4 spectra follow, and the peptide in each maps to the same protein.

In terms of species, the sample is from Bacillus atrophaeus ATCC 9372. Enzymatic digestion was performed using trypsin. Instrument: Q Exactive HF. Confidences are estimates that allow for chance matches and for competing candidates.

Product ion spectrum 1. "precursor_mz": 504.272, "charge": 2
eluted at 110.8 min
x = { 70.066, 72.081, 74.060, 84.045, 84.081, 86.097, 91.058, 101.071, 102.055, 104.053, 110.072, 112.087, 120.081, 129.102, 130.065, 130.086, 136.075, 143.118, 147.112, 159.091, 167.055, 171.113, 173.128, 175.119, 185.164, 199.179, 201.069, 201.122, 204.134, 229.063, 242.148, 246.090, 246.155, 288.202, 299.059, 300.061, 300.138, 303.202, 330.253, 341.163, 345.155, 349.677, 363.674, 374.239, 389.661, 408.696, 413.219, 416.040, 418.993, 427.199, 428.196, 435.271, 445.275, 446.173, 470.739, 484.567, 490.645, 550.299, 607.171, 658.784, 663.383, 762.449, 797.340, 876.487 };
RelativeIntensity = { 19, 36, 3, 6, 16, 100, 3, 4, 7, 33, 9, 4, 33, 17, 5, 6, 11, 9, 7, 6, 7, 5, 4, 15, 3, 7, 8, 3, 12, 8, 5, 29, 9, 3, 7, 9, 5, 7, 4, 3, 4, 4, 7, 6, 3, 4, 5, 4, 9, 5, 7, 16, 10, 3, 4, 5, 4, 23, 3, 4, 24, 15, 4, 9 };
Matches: {"MNVIDFLR": 0.99}
Ions assigned: 72.08 imm(V); 86.10 imm(L/I); 104.05 imm(M); 112.09 imm(R-NH3); 120.08 imm(F); 175.12 y1; 229.06 b2-NH3; 246.09 b2; 288.20 y2; 345.16 b3; 435.27 y3; 550.30 y4; 663.38 y5; 762.45 y6; 876.49 y7

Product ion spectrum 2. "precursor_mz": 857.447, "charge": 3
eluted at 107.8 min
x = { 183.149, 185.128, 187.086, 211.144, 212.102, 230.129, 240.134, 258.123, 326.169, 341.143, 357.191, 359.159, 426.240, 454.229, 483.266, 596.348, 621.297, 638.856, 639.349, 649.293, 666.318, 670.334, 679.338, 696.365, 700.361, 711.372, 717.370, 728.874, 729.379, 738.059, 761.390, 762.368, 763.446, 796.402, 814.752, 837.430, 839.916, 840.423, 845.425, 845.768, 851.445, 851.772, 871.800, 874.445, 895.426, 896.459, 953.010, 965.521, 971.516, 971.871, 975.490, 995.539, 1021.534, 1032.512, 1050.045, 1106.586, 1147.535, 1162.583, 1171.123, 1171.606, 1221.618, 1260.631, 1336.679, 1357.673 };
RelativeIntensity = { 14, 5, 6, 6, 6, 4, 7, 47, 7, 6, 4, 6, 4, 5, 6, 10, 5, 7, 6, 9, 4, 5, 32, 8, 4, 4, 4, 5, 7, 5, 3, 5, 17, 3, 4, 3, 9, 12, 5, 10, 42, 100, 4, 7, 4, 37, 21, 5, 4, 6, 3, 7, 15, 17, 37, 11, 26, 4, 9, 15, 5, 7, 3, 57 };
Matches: {"QTEIGHILSAEDRIEDQFTVLR": 0.99}
Ions assigned: 212.10 b2-H2O; 341.14 b3-H2O; 359.16 b3; 454.23 b4-H2O; 638.86 y10²⁺; 649.29 b6-NH3; 666.32 b6; 696.37 y11²⁺; 738.06 y19³⁺; 761.39 b7-H2O; 762.37 b7-NH3; 763.45 y6; 796.40 y13²⁺; 814.75 y21³⁺; 839.92 y14²⁺; 840.42 y14²⁺ 13C; 851.45 prec-H2O³⁺; 851.77 prec-NH3³⁺; 895.43 b16-H2O²⁺; 896.46 y15²⁺; 953.01 y16²⁺; 1021.53 y17²⁺; 1050.05 y18²⁺; 1106.59 y19²⁺; 1162.58 b11-NH3; 1171.12 y20²⁺; 1221.62 y21²⁺

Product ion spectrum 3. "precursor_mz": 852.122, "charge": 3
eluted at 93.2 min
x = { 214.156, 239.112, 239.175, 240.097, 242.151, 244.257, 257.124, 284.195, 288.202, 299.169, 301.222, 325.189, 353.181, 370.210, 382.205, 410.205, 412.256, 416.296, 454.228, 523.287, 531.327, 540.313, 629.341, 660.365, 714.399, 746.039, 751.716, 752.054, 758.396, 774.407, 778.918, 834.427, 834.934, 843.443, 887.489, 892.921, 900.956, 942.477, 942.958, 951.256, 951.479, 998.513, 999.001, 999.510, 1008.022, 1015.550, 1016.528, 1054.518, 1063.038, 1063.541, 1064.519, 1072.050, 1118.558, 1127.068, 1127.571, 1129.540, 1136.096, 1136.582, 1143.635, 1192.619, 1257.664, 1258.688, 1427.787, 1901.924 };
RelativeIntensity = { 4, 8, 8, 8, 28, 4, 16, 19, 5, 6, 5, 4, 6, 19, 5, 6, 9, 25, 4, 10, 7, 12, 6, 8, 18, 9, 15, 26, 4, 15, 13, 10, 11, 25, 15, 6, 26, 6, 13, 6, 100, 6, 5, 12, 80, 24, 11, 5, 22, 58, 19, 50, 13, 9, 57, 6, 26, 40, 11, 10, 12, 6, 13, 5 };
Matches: {"GLIQQITDEEGLNKQLNEDKIR": 0.99}
Ions assigned: 214.16 internal IQ-CO; 242.15 internal IQ; 257.12 internal QQ; 284.20 b3; 288.20 y2; 370.21 internal IQQ; 412.26 b4; 416.30 y3; 523.29 b5-NH3; 531.33 y4; 540.31 b5; 629.34 y10²⁺; 660.37 y5; 714.40 y12²⁺; 774.41 y6; 778.92 y13²⁺; 834.43 b15²⁺; 834.93 y14-NH3²⁺; 843.44 y14²⁺; 887.49 y7; 900.96 y15²⁺; 942.48 y16-H2O²⁺; 942.96 y16-NH3²⁺; 951.48 y16²⁺; 998.51 b9; 999.00 y17-H2O²⁺; 999.51 y17-NH3²⁺; 1008.02 y17²⁺; 1015.55 y8; 1063.04 y18-H2O²⁺; 1063.54 y18-NH3²⁺; 1072.05 y18²⁺; 1127.07 y19-H2O²⁺; 1143.64 y9; 1192.62 y20²⁺; 1427.79 y12; 1901.92 y16

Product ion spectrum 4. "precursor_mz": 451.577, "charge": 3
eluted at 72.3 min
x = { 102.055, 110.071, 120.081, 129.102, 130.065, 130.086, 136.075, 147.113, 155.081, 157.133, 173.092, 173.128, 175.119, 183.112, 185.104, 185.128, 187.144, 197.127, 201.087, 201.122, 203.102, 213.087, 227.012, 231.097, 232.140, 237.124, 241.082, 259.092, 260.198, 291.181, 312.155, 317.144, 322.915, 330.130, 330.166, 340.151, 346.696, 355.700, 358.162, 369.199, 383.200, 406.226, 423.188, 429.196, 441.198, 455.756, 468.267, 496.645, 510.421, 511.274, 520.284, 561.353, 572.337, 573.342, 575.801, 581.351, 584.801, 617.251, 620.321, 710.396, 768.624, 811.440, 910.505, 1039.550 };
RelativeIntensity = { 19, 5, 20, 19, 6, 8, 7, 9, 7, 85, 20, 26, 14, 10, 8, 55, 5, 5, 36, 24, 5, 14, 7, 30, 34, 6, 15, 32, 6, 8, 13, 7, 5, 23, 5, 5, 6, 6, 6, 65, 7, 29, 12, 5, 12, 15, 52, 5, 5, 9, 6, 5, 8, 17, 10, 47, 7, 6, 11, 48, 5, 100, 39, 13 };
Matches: {"LAEEVTELVHGR": 0.99}
Ions assigned: 102.06 imm(E); 110.07 imm(H); 157.13 a2; 173.09 internal AE-CO; 173.13 internal VT-CO; 175.12 y1; 183.11 internal VT-H2O; 185.10 y3²⁺; 185.13 b2; 201.09 internal AE; 201.12 internal VT; 203.10 internal TE-CO; 213.09 internal TE-H2O; 231.10 internal TE; 232.14 y2; 241.08 internal EE-H2O; 259.09 internal EE; 291.18 y5²⁺; 312.16 internal EVT-H2O; 330.13 internal AEE; 330.17 internal EVT; 340.15 internal EEV-H2O; 346.70 y6-H2O²⁺; 355.70 y6²⁺; 358.16 internal EEV; 369.20 y3; 406.23 y7²⁺; 429.20 internal AEEV; 455.76 y8²⁺; 468.27 y4; 511.27 y9-H2O²⁺; 520.28 y9²⁺; 575.80 y10-H2O²⁺; 581.35 y5; 584.80 y10²⁺; 620.32 y11²⁺; 710.40 y6; 811.44 y7; 910.51 y8; 1039.55 y9

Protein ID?
Tyrosine--tRNA ligase (tyrS, A0ABM5LZV2).

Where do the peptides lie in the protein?
GLIQQITDEEGLNKQLNEDKIR (12-33), MNVIDFLR (131-138), LAEEVTELVHGR (300-311), QTEIGHILSAEDRIEDQFTVLR (389-410).

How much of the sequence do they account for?
The peptides include 64 of the 422 residues of the protein (15%).